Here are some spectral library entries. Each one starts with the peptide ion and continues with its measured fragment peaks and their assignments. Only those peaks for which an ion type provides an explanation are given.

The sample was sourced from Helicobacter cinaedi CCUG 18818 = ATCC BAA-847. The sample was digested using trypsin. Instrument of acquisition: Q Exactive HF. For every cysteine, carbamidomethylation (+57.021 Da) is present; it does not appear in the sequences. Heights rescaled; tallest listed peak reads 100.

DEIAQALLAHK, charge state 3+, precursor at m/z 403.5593
picco 101.071: 11.71 <imm. Q>, picco 102.055: 13.44 <imm. E>, picco 110.072: 49.66 <imm. H>, picco 129.102: 24.63 <y1-H2O+>, picco 130.086: 10.67 <y1-NH3+>,
picco 147.113: 16.20 <y1+>, picco 157.133: 34.03 <int IA-CO>, picco 172.109: 7.90 <int AQ-CO>, picco 181.109: 13.55 <int AH-CO>, picco 185.128: 24.07 <int IA>,
picco 200.103: 38.60 <int AQ>, picco 209.103: 77.69 <int AH>, picco 217.082: 100.00 <a2+>, picco 245.077: 66.65 <b2+>, picco 266.161: 33.91 <y2-H2O+>,
picco 271.139: 16.17 <int AQA>, picco 284.171: 58.45 <y2+>, picco 313.189: 13.35 <int IAQ>, picco 322.188: 22.33 <int LAH>, picco 355.209: 44.80 <y3+>,
picco 358.161: 21.56 <b3+>, picco 382.227: 28.08 <y7-NH3++>, picco 384.224: 8.10 <int IAQA>, picco 426.258: 18.08 <y8++>, picco 429.197: 11.83 <b4+>,
picco 450.284: 7.54 <y4-H2O+>, picco 468.293: 62.70 <y4+>, picco 581.377: 35.06 <y5+>, picco 652.414: 68.55 <y6+>, picco 763.446: 19.62 <y7-NH3+>,
picco 780.467: 14.12 <y7+>, picco 851.510: 24.49 <y8+>
Confidence in the match: secure

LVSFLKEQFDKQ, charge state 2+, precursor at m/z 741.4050
picco 120.081: 36.01 <imm. F>, picco 130.050: 17.80 <y1-NH3+>, picco 147.076: 27.00 <y1+>, picco 185.165: 100.00 <a2+>, picco 207.113: 17.10 <int SF-CO>,
picco 213.159: 38.40 <b2+>, picco 235.107: 17.35 <int SF>, picco 242.185: 8.05 <int LK>, picco 244.130: 9.19 <int DK>, picco 258.145: 8.20 <y2-NH3+>,
picco 275.171: 26.44 <y2+>, picco 282.180: 9.94 <b3-H2O+>, picco 300.192: 17.80 <b3+>, picco 348.193: 10.70 <int SFL>, picco 390.199: 9.45 <y3+>,
picco 429.249: 12.39 <b4-H2O+>, picco 447.260: 9.19 <b4+>, picco 518.282: 6.40 <y8++>, picco 533.269: 6.32 <int KEQF>, picco 537.267: 6.57 <y4+>,
picco 626.315: 6.72 <y10-H2O++>, picco 635.330: 17.44 <y10++>, picco 648.296: 23.03 <y5-NH3+>, picco 665.323: 8.87 <y5+>, picco 794.370: 21.36 <y6+>,
picco 817.480: 8.34 <b7+>, picco 922.462: 25.56 <y7+>, picco 1182.613: 7.50 <y9+>, picco 1252.613: 8.40 <y10-NH3+>, picco 1269.646: 39.82 <y10+>
Confidence in the match: secure

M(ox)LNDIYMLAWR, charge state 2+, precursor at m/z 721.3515
picco 136.076: 16.77 <imm. Y>, picco 157.134: 8.39 <int LA-CO>, picco 175.119: 34.74 <y1+>, picco 185.128: 7.47 <int LA>, picco 197.129: 12.37 <b2-CH4SO+>,
picco 230.077: 6.62 <int ND>, picco 233.132: 71.63 <a2+>, picco 261.126: 26.56 <b2+>, picco 311.173: 8.54 <b3-CH4SO+>, picco 343.160: 11.07 <int LND>,
picco 344.171: 9.21 <y2-NH3+>, picco 361.198: 15.59 <y2+>, picco 375.170: 7.54 <b3+>, picco 415.210: 5.67 <y3-NH3+>, picco 426.195: 9.41 <b4-CH4SO+>,
picco 432.235: 25.98 <y3+>, picco 490.195: 22.33 <b4+>, picco 545.321: 21.39 <y4+>, picco 676.359: 39.45 <y5+>, picco 839.423: 100.00 <y6+>,
picco 952.506: 41.48 <y7+>, picco 1067.532: 43.38 <y8+>, picco 1164.546: 10.15 <y9-NH3+>, picco 1181.576: 71.09 <y9+>, picco 1294.655: 6.92 <y10+>
Confidence in the match: secure